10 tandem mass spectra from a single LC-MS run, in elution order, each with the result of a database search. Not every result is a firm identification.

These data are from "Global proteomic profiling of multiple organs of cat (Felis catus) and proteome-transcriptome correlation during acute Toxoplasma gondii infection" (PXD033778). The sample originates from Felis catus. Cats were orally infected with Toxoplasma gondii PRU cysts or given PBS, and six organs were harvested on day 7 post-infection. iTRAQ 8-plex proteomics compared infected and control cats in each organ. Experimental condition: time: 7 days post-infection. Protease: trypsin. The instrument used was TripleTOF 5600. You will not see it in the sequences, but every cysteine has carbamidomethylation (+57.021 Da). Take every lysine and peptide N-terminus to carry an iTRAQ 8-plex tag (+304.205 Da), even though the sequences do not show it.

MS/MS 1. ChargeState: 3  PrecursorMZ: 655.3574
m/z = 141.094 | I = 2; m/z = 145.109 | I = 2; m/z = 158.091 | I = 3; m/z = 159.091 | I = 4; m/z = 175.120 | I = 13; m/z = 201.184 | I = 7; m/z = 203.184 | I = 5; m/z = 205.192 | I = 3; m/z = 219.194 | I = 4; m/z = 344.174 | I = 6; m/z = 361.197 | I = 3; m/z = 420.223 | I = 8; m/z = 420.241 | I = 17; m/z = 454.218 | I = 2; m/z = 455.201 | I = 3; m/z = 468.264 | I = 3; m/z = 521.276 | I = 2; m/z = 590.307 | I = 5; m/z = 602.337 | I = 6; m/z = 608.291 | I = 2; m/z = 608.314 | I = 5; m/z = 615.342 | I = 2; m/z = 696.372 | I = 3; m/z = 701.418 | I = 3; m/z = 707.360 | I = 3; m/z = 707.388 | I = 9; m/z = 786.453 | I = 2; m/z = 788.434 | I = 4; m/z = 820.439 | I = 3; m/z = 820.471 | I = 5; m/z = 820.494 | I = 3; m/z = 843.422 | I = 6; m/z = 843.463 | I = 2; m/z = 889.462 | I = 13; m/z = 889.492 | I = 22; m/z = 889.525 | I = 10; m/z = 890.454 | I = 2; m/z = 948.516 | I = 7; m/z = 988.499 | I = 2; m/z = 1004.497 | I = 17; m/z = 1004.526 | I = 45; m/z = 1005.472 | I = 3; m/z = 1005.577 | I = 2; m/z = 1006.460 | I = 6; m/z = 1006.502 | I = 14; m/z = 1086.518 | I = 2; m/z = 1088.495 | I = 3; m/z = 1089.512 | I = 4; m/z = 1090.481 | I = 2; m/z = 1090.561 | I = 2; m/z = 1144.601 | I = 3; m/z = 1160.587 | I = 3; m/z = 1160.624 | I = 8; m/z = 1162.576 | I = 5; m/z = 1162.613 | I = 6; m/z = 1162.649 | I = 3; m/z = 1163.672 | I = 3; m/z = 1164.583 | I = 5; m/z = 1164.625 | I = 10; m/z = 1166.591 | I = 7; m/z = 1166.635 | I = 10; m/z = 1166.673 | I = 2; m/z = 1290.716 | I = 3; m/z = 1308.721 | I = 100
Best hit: none found

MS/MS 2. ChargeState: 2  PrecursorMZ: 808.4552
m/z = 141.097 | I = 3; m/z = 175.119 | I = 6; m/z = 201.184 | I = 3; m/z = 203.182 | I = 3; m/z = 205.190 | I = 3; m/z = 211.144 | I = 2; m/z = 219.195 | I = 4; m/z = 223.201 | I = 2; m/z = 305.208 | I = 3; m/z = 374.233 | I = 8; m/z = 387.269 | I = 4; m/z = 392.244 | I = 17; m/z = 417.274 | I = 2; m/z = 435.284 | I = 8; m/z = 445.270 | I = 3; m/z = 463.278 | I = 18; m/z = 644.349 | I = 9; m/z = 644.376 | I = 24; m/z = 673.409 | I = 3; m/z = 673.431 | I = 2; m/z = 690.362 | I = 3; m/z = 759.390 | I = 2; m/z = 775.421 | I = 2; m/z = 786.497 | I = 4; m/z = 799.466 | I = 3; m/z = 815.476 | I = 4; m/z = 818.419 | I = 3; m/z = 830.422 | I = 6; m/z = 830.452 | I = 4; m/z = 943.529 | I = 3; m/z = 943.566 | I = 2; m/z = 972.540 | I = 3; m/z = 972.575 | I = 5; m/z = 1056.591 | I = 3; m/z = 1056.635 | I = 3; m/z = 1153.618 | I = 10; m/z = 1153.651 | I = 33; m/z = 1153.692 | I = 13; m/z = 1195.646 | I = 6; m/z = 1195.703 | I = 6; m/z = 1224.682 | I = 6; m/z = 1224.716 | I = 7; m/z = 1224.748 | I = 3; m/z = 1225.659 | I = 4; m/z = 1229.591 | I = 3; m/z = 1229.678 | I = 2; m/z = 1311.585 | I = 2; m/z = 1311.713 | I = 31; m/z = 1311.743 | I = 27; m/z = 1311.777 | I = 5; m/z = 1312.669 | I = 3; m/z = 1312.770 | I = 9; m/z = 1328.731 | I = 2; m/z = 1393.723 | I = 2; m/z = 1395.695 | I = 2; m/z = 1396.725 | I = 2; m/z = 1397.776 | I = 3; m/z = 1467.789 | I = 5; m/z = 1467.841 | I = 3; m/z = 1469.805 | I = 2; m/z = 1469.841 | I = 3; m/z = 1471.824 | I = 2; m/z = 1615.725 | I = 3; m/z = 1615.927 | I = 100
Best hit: SAPLIADQEVLR [99%]
Annotated peaks:
175.119  y(1)+
387.269  y(3)+
392.244  b(1)+
435.284  a(2)+
445.270  b(2)-H2O+
463.278  b(2)+
644.376  y(5)+
673.409  b(4)+
759.390  y(6)+
786.497  b(5)+
799.466  precursor-H2O++
830.422  y(7)+
943.529  y(8)+
972.575  b(7)+
1056.591  y(9)+
1153.651  y(10)+
1224.682  y(11)+
1229.678  b(9)+
1311.713  b(10)-NH3+
1328.731  b(10)+
1615.927  precursor+

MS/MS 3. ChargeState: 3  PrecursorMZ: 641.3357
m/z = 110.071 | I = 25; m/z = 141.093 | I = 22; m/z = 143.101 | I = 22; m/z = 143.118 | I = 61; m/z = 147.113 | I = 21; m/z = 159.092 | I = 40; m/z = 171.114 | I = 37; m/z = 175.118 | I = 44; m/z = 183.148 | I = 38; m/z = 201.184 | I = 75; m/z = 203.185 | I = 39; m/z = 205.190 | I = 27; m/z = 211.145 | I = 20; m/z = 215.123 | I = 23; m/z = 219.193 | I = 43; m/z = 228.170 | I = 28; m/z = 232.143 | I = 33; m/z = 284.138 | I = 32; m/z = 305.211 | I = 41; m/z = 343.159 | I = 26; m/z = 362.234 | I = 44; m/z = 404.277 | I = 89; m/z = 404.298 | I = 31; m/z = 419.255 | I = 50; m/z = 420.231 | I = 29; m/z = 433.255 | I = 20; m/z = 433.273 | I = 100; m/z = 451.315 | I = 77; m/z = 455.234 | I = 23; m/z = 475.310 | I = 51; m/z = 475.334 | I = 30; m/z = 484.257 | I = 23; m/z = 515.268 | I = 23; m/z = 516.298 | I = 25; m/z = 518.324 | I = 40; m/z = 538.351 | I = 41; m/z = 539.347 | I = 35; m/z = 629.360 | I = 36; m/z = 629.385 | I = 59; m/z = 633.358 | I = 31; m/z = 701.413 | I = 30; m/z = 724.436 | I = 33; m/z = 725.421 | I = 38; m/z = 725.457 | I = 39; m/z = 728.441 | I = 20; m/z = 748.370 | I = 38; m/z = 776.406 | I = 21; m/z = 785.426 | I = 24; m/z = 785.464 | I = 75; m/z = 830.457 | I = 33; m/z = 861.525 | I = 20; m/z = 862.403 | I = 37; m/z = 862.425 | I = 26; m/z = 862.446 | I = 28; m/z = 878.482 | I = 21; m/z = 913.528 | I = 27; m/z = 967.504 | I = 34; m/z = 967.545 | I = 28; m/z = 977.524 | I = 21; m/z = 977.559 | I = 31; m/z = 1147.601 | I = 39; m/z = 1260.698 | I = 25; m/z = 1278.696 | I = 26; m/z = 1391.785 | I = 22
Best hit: no peptide assigned

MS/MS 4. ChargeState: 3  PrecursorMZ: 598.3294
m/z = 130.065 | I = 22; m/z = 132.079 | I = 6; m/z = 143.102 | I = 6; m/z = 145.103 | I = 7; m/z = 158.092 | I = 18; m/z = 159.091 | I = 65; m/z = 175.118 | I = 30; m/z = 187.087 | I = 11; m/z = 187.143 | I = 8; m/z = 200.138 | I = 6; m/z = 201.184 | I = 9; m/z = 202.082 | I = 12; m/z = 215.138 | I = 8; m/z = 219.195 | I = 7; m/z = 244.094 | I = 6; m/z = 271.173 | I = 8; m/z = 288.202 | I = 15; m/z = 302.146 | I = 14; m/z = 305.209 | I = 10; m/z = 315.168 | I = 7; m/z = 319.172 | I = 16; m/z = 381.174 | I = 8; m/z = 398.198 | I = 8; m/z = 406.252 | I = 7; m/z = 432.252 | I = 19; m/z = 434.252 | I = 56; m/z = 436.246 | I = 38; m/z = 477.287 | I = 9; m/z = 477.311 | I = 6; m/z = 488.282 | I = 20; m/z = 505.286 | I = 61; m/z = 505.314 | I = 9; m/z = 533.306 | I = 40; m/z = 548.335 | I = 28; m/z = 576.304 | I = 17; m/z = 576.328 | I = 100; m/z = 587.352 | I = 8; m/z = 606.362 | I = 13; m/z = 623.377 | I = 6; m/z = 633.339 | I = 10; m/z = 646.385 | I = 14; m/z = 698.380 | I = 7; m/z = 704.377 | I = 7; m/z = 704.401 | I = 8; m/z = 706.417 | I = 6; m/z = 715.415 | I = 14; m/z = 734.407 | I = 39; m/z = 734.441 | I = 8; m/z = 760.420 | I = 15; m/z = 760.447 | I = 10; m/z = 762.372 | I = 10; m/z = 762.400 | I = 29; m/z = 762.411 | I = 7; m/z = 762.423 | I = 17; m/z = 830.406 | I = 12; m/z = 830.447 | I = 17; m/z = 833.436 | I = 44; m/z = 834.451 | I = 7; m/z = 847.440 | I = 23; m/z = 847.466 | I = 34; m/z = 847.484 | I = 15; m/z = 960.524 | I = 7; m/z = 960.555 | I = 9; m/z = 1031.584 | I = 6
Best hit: EAAWAISNLTISGR [99%]
Annotated peaks:
158.092  y(1)-NH3+
159.091  imm. W
175.118  y(1)+
187.143  int(LT-CO)
202.082  int(SN)
215.138  int(LT)
302.146  y(3)-NH3+
305.209  intact tag
319.172  y(3)+
432.252  y(4)+
434.252  b(1)+
505.286  b(2)+
533.306  y(5)+
548.335  a(3)+
576.328  b(3)+
646.385  y(6)+
734.407  a(4)+
760.420  y(7)+
762.411  b(4)+
830.447  y(8)-NH3+
833.436  b(5)+
847.466  y(8)+
960.555  y(9)+
1031.584  y(10)+

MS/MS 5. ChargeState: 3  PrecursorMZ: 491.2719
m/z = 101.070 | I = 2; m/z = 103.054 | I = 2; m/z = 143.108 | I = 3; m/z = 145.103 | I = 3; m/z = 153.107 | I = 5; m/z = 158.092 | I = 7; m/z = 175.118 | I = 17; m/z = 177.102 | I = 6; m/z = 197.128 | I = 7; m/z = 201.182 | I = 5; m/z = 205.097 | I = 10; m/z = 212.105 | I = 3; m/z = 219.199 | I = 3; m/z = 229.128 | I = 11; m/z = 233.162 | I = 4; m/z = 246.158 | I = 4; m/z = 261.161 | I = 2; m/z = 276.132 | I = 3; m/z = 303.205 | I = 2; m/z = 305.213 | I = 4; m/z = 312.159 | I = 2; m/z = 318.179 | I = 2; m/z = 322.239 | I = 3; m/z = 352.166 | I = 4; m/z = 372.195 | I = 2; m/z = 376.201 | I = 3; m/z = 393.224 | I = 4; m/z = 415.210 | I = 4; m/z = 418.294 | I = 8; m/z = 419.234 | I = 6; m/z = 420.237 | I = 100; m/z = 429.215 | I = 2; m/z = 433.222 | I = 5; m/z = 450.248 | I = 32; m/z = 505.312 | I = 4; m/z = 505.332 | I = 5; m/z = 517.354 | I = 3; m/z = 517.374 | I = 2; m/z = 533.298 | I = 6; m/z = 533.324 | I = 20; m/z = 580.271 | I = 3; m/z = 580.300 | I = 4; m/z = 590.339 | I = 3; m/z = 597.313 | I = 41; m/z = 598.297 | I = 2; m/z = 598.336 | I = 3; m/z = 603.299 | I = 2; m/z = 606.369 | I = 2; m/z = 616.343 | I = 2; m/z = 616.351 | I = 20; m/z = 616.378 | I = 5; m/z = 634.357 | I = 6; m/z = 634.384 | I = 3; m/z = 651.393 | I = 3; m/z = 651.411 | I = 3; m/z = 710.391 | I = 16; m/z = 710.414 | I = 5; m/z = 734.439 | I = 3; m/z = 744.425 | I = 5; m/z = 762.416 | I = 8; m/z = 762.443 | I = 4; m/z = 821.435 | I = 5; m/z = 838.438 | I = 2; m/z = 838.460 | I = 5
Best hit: DLTQLFGFAR [99%]
Annotated peaks:
101.070  imm. Q
158.092  y(1)-NH3+
175.118  y(1)+
177.102  int(FG-CO)
205.097  int(FG)
229.128  y(2)-NH3+
246.158  y(2)+
261.161  int(LF)
305.213  intact tag
318.179  int(LFG)
352.166  int(FGF)
376.201  y(3)-NH3+
393.224  y(3)+
420.237  b(1)+
433.222  y(4)-NH3+
450.248  y(4)+
505.332  a(2)+
533.324  b(2)+
597.313  y(5)+
606.369  a(3)+
616.351  b(3)-H2O+
634.384  b(3)+
710.391  y(6)+
734.439  a(4)+
744.425  b(4)-H2O+
762.443  b(4)+
821.435  y(7)-NH3+
838.460  y(7)+

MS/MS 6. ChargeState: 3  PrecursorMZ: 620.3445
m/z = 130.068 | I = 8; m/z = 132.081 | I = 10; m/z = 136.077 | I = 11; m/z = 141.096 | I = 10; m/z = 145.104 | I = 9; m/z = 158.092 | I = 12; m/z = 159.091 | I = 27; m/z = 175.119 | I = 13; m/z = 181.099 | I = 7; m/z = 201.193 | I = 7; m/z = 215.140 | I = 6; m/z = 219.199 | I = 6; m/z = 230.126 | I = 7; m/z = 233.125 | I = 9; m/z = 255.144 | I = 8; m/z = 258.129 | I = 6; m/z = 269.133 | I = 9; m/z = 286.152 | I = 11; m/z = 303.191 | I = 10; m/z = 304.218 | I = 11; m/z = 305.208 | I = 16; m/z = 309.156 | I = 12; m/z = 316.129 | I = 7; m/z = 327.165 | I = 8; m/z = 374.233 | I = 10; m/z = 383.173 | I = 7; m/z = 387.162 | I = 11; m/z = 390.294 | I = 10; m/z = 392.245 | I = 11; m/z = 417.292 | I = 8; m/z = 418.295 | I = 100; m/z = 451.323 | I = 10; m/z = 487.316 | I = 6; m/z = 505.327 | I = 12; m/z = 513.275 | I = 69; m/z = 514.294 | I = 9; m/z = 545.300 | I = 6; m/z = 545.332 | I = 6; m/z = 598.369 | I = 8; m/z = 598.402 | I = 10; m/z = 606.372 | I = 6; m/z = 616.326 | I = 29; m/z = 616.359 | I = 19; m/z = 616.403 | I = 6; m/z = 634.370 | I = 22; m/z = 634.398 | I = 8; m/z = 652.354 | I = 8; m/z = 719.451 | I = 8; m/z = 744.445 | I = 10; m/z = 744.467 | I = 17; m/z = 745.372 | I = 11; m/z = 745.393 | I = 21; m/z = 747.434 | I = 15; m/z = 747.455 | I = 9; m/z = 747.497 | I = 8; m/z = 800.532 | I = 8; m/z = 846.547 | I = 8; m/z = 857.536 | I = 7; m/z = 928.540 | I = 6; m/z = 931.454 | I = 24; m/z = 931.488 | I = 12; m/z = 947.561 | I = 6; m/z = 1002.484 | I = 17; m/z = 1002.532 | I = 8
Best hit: LSELVQAVSDPGSPR [80%] or LPTQLAWEALEQR [5%]
Annotated peaks (first sequence):
158.092  y(1)-NH3+
175.119  y(1)+
255.144  y(2)-NH3+
418.295  b(1)+
487.316  b(2)-H2O+
505.327  b(2)+
513.275  y(5)+
606.372  a(3)+
616.359  b(3)-H2O+
634.370  b(3)+
747.455  b(4)+

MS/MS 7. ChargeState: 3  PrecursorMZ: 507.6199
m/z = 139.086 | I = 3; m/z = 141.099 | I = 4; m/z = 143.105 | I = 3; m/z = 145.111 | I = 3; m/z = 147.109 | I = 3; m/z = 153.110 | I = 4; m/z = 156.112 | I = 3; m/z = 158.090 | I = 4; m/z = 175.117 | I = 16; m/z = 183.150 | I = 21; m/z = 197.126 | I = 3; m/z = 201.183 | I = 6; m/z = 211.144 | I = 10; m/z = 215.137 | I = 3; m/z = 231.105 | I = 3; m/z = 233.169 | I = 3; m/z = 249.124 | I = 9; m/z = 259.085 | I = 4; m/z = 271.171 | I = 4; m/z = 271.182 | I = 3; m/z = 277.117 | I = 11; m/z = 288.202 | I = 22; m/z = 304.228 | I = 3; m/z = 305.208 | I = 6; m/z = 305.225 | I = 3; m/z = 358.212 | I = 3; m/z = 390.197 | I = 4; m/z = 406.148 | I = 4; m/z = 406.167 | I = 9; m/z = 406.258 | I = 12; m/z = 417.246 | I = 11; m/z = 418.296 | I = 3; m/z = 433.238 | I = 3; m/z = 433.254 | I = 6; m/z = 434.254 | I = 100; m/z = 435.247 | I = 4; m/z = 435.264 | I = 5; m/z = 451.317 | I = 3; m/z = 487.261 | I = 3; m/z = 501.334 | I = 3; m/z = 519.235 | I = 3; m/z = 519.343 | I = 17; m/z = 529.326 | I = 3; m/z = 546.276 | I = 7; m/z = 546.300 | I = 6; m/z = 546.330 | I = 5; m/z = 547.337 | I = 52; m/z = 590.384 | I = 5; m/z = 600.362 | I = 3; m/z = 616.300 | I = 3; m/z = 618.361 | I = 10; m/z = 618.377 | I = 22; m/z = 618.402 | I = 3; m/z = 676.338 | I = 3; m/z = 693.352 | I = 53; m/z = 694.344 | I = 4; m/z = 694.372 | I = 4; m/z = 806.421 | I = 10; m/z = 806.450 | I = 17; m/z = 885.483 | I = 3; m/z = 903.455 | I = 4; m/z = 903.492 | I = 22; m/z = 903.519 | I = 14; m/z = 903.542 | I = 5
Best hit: ELAPLFEELR [99%]
Annotated peaks:
158.090  y(1)-NH3+
175.117  y(1)+
183.150  int(PL-CO)
211.144  int(PL)
249.124  int(FE-CO)
271.171  y(2)-NH3+
277.117  int(FE)
288.202  y(2)+
358.212  int(PLF)
406.258  a(1)+
417.246  y(3)+
434.254  b(1)+
519.343  a(2)+
529.326  b(2)-H2O+
547.337  b(2)+
590.384  a(3)+
600.362  b(3)-H2O+
616.300  int(PLFEE)
618.377  b(3)+
676.338  y(5)-NH3+
693.352  y(5)+
806.450  y(6)+
885.483  y(7)-H2O+
903.492  y(7)+

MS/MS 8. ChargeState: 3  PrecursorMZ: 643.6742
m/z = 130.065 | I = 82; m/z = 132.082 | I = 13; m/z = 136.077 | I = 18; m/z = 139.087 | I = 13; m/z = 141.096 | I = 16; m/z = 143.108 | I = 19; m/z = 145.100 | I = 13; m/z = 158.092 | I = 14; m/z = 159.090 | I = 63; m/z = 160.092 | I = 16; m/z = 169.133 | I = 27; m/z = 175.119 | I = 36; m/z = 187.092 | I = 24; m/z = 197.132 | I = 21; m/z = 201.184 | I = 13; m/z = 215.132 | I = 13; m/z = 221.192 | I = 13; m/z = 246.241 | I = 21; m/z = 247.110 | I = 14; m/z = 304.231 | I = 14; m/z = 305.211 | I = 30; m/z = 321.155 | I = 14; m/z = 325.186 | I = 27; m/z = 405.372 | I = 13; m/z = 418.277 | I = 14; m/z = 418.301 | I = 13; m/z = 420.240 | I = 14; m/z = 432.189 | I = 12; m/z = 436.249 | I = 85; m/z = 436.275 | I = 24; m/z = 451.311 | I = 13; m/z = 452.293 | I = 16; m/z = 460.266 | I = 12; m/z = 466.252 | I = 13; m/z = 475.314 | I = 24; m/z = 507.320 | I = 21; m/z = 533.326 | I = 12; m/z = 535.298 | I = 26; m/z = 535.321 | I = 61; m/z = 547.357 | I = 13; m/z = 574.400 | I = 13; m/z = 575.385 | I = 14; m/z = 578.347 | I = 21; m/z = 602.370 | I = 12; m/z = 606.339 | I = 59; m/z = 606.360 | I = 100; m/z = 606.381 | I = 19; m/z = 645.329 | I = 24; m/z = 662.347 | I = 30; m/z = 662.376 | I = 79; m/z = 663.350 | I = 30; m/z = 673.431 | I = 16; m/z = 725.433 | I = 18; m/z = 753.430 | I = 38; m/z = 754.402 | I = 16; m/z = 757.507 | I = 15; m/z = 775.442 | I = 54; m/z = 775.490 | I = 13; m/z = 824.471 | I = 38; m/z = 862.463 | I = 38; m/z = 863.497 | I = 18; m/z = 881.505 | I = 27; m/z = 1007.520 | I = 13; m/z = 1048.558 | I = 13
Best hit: MVAFAGWSLPVQYR [99%]
Annotated peaks:
136.077  imm. Y
158.092  y(1)-NH3+
159.090  imm. W
175.119  y(1)+
305.211  intact tag
321.155  y(2)-NH3+
325.186  int(PVQ)
436.249  b(1)+
507.320  a(2)+
535.321  b(2)+
606.360  b(3)+
645.329  y(5)-NH3+
662.347  y(11)++
725.433  a(4)+
753.430  b(4)+
775.442  y(6)+
824.471  b(5)+
1048.558  y(8)+

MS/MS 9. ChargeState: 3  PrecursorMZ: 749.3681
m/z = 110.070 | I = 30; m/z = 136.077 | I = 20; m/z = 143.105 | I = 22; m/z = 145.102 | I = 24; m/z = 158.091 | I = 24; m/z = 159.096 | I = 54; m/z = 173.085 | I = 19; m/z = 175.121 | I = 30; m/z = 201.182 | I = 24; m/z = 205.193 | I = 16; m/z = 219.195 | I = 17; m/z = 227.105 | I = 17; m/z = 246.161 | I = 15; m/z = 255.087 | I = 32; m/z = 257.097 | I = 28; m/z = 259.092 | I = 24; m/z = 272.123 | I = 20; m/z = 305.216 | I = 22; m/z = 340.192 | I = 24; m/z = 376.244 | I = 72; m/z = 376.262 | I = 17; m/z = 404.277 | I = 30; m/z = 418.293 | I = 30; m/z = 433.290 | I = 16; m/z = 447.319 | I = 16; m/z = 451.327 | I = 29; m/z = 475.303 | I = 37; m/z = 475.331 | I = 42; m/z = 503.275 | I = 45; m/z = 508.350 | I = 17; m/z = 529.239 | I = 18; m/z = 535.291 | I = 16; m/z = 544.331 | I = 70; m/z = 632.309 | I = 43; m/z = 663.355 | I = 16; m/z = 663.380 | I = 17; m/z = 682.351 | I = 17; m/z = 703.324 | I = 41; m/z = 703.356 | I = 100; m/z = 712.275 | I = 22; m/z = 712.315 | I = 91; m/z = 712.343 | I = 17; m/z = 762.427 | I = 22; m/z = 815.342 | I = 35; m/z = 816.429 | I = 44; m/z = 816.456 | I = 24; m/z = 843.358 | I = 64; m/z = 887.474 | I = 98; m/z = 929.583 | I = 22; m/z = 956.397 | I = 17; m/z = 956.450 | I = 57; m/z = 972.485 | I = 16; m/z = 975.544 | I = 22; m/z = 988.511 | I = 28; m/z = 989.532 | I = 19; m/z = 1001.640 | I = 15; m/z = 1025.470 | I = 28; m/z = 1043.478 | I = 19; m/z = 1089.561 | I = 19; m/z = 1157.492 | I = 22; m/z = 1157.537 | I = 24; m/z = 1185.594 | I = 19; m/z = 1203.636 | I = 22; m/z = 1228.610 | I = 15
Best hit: not identified

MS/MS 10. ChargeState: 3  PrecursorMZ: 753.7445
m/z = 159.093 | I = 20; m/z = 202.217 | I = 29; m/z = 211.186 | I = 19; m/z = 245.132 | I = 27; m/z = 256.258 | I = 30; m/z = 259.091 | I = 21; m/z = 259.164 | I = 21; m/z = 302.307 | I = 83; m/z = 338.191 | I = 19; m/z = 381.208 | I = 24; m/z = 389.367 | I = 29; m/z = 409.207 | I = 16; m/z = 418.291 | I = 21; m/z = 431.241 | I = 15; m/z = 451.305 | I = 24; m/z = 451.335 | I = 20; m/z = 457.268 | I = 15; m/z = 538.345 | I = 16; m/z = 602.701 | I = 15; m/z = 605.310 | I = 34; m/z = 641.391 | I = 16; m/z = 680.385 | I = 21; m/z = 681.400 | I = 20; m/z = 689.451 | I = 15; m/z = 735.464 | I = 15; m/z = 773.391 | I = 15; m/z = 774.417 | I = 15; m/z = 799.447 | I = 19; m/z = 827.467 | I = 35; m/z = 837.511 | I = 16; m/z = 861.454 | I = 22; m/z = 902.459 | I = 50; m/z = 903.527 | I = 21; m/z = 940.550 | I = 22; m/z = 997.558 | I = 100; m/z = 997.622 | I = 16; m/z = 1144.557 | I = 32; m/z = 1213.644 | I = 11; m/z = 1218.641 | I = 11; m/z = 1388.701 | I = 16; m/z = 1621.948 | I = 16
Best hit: no confident match